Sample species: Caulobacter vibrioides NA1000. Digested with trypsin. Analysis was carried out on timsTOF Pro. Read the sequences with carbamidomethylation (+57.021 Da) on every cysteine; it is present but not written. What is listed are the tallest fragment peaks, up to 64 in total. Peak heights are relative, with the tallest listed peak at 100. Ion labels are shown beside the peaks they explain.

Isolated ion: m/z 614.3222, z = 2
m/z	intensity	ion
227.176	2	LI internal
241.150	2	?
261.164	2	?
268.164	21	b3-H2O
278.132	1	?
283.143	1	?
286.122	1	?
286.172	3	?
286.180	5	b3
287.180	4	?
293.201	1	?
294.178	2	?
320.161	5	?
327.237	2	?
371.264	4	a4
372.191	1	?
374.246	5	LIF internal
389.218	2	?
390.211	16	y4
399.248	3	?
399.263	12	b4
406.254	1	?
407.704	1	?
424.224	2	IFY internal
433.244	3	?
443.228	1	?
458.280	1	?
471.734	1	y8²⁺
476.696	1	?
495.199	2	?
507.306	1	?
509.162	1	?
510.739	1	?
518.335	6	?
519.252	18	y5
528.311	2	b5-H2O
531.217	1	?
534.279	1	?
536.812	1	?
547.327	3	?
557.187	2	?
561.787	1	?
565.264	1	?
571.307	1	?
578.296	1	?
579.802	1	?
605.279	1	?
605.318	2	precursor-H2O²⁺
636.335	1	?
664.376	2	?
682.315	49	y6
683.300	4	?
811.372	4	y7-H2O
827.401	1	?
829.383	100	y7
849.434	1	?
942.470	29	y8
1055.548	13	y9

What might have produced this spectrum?
ATLIFYEGASR (0.99)

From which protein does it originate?
Ribosomal RNA small subunit methyltransferase I (rsmI, A0A0H3C5A7), residues 169 to 179.

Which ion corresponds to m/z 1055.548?
The ion y9 gives the peak at m/z 1055.548; it corresponds to the last 9 residues (LIFYEGASR), charge 1+.

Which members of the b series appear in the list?
b3 and b4.